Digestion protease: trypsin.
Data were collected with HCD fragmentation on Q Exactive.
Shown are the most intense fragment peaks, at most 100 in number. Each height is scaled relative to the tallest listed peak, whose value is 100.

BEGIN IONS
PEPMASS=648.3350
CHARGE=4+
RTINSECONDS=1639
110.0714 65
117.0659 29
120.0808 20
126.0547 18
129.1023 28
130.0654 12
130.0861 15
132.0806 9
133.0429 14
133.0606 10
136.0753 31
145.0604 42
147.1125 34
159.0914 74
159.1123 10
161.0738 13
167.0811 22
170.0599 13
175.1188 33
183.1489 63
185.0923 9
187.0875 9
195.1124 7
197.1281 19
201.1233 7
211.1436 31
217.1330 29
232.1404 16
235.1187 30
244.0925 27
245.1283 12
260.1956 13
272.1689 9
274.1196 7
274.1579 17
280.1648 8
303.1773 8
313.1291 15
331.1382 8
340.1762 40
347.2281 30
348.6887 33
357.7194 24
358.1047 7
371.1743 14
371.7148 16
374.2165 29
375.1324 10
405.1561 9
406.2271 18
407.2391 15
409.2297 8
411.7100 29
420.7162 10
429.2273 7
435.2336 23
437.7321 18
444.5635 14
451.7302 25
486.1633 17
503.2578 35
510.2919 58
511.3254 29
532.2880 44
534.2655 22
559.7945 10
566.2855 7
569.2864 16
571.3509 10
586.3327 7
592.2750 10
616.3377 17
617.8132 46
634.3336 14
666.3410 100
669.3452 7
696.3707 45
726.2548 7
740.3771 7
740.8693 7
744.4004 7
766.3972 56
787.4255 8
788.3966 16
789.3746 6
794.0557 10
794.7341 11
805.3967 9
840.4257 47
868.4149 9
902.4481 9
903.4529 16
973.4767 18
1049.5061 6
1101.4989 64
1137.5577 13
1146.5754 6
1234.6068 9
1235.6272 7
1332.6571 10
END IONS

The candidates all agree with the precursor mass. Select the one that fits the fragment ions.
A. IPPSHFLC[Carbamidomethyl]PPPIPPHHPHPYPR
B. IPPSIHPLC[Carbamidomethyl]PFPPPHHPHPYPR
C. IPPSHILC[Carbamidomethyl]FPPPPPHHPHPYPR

The answer is B. b and y ions matched to peaks: 16 for A, 19 for B and 16 for C.

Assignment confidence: 99%
What each peak is:
- H immonium, 110.0714
- F immonium, 120.0808
- C(cam) immonium, 133.0429
- Y immonium, 136.0753
- y1, 175.1188
- a2, 183.1489
- b2, 211.1436
- y2, 272.1689
- int. PLC[Carbamidomethyl], 371.1743
- b7++, 371.7148
- int. C[Carbamidomethyl]PF, 405.1561
- y3, 435.2336
- y11+++, 444.5635
- y4, 532.2880
- int. PPPHH, 566.2855
- y9++, 569.2864
- y10++, 617.8132
- y11++, 666.3410
- y5, 669.3452
- y6, 766.3972
- y13++, 788.3966
- y20+++, 794.0557
- y14++, 868.4149
- y7, 903.4529
- y16++, 973.4767
- y9, 1137.5577
- y10, 1234.6068